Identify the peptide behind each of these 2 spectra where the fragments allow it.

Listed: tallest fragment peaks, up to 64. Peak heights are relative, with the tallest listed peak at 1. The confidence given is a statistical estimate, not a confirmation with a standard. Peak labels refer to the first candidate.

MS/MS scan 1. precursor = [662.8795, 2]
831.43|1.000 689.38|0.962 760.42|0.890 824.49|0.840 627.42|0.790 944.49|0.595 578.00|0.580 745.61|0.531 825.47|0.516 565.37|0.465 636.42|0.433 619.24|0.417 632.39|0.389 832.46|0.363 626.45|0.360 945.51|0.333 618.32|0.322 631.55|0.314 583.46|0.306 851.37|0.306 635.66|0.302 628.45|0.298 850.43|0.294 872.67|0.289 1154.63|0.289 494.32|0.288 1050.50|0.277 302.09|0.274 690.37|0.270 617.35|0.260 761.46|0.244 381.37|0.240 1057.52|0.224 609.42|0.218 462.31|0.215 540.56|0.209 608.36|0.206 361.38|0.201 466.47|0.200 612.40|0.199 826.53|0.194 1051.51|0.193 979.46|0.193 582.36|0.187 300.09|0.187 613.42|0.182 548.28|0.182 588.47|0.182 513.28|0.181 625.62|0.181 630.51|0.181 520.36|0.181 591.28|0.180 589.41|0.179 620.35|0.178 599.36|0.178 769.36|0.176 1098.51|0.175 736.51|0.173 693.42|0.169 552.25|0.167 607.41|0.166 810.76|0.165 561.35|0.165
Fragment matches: y(4) (462.31), y(6) +GI (632.39), y(7) +G (689.38), y(8) +A (760.42), y(9) +A (831.43), y(10) +I (944.49), y(11) +I (1057.52), y(12) +P (1154.63), y(12)(2+) (578.00), b(3) +[Carbamidomethyl]-LPI (381.37), b(4) +I (494.32), b(5) +A (565.37), b(6) +A (636.42), b(7) +G (693.42), y(7) 13C (690.37), y(8) 13C (761.46), y(9) 13C (832.46), y(10) 13C (945.51)
Top hit: [Carbamidomethyl]-LPIIAAGGITEGR (leaning, 80%)

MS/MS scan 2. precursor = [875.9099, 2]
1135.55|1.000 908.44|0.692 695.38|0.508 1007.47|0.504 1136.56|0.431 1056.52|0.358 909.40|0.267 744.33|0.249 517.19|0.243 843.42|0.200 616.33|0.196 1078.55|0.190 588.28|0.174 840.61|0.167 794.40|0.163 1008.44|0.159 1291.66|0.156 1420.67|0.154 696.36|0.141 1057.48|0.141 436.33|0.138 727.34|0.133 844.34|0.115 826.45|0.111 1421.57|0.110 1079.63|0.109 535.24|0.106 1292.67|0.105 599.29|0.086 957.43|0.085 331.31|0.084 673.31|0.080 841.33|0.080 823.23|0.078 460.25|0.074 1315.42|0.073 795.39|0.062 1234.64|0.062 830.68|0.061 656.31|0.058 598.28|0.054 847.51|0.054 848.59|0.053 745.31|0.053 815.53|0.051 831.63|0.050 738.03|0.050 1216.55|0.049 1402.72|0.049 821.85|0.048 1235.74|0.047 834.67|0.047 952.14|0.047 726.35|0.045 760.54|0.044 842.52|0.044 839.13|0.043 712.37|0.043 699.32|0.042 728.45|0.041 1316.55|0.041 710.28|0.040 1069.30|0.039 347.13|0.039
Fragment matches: y(4) (436.33), y(5) +V (535.24), y(6) +C[Carbamidomethyl] (695.38), y(7) +V (794.40), y(8) +N (908.44), y(9) +V (1007.47), y(10) +A (1078.55), y(11) +G (1135.55), y(12) +V (1234.64), y(13) +G (1291.66), y(14) +E (1420.67), b(3) +[Carbamidomethyl]-LC[Carbamidomethyl]E (460.25), b(4) +G (517.19), b(5) +V (616.33), b(6) +G (673.31), b(7) +A (744.33), b(8) +V (843.42), b(9) +N (957.43), b(10) +V (1056.52), b(11) +C[Carbamidomethyl] (1216.55), b(5)-18 (598.28), b(5)-17 (599.29), b(6)-17 (656.31), b(7)-18 (726.35), b(7)-17 (727.34), a(5) (588.28), b(2) or y(3)-18 (331.31), y(6) 13C (696.36), b(7)-17 13C (728.45), b(7) 13C (745.31), y(7) 13C (795.39), b(8) 13C (844.34), y(8) 13C (909.40), y(9) 13C (1008.44), b(10) 13C (1057.48), y(10) 13C (1079.63), y(11) 13C (1136.56), y(12) 13C (1235.74), y(13) 13C (1292.67), y(14) 13C (1421.57)
Top hit: [Carbamidomethyl]-LC[Carbamidomethyl]EGVGAVNVC[Carbamidomethyl]VSSSR (leaning, 75%) / LC[Carbamidomethyl]E[Carbamidomethyl]GVGAVNVC[Carbamidomethyl]VSSSR (doubtful, 5%)
These differ only in where the modification sits.

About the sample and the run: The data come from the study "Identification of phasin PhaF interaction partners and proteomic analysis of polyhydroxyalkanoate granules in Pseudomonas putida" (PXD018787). In terms of species, the sample is from Pseudomonas putida KT2440. The sample: strain: KT2440; material: PHA granules; medium: M63 nitrogen-limited minimal medium with 15 mM sodium octanoate; time: 24 hours; extract: sucrose gradient granule isolation. Enzyme: trypsin. MS instrument: LTQ Orbitrap Velos | fragmentation: CID. Fragments were measured at unit resolution, so match them within 0.5 m/z.